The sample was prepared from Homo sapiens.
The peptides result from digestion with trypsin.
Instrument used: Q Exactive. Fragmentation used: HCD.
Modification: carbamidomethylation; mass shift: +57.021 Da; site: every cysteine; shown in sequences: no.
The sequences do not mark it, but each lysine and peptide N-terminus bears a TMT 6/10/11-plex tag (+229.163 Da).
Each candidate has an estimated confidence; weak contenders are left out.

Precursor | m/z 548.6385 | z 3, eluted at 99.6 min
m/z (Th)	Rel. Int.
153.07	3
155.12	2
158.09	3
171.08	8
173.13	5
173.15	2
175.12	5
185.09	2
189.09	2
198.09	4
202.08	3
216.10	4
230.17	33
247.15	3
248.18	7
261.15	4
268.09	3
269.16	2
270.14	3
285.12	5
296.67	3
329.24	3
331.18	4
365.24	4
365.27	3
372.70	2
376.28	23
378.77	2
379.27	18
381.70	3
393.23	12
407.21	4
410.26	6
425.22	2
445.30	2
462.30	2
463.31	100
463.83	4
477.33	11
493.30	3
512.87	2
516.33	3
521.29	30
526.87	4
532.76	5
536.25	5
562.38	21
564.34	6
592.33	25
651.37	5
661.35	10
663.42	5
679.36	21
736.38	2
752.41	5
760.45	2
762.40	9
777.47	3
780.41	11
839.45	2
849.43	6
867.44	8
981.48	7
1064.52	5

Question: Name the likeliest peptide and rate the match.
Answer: YQASTSNTVSK
Confidence in the match: 0.99

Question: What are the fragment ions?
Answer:
376.28	y1+
463.31	y2+
562.38	y3+
663.42	y4+
777.47	y5+
393.23	b1+
521.29	b2+
592.33	b3+
679.36	b4+
780.41	b5+
867.44	b6+
981.48	b7+
445.30	y2-H2O+
760.45	y5-NH3+
661.35	b4-H2O+
762.40	b5-H2O+
849.43	b6-H2O+
1064.52	b8-H2O+
365.24	a1+
493.30	a2+
564.34	a3+
651.37	a4+
752.41	a5+
839.45	a6+
171.08	internal-ST-H2O
189.09	internal-ST
198.09	internal-NT-H2O
202.08	internal-SN
216.10	internal-NT
230.17	intact tag

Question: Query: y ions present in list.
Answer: y1, y2, y3, y4 and y5.

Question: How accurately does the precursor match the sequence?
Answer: The computed m/z is 548.6383; the error is therefore +0.3 ppm.

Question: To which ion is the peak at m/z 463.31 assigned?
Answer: Ion y2+ is the peak at m/z 463.31: the last 2 residues (SK), charge 1+.

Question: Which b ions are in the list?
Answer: b1, b2, b3, b4, b5, b6 and b7.